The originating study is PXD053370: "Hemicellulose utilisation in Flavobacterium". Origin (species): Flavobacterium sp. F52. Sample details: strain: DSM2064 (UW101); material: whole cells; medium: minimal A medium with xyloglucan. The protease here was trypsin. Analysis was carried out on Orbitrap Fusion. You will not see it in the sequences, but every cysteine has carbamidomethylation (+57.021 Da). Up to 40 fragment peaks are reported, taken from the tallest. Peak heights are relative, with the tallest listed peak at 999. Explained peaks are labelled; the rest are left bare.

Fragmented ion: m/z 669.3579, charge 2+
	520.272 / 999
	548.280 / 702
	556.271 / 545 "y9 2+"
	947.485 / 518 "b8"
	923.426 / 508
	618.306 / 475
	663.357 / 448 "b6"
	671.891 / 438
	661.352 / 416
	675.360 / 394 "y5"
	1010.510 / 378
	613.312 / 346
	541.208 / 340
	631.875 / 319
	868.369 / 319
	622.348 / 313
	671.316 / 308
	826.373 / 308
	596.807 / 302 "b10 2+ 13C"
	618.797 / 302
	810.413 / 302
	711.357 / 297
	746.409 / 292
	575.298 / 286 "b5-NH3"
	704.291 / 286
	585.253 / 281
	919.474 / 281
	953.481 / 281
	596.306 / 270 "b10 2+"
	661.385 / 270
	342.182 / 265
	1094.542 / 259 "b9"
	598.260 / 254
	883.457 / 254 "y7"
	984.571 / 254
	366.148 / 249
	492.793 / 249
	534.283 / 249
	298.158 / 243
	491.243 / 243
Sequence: IINNHAFHFPK
Posterior probability: 0.99
Other contenders: none found
Monoisotopic mass: 1336.7040 Da
Share of listed intensity explained: 23%
Observed mass: 1336.701 Da